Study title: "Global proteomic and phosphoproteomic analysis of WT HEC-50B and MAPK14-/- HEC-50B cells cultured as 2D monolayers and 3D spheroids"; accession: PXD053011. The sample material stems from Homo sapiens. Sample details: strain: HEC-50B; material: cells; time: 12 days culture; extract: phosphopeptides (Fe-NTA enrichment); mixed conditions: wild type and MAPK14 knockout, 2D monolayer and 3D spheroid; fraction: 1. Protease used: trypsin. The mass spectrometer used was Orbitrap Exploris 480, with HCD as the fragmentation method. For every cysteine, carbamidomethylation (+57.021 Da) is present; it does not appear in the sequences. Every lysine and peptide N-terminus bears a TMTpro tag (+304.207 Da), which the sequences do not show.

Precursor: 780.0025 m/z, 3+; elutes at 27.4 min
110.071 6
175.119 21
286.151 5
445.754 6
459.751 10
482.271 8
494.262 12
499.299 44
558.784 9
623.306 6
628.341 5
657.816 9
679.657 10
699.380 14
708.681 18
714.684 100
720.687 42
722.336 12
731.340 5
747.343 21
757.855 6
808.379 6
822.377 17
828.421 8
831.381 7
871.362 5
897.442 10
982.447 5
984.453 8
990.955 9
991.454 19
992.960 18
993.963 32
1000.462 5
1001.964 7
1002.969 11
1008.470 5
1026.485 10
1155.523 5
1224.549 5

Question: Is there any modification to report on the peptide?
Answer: Yes. Present: phosphorylation on S6 and phosphorylation on S9.

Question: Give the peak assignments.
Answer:
175.119  y_1+
499.299  y_4+
628.341  y_5+
699.380  y_6+
828.421  y_7+
459.751  b_5++
286.151  y_2-NH3+
482.271  y_4-NH3+
897.442  y_8-H3PO4+
1026.485  y_9-H3PO4+
1155.523  y_10-H3PO4+
494.262  b_6-H3PO4++
558.784  b_7-H3PO4++
623.306  b_8-H3PO4++
871.362  b_12-H3PO4++
747.343  p-H3PO4+++

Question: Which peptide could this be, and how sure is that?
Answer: QAREES(ph)EES(ph)EAEPVQR (confidence 0.99)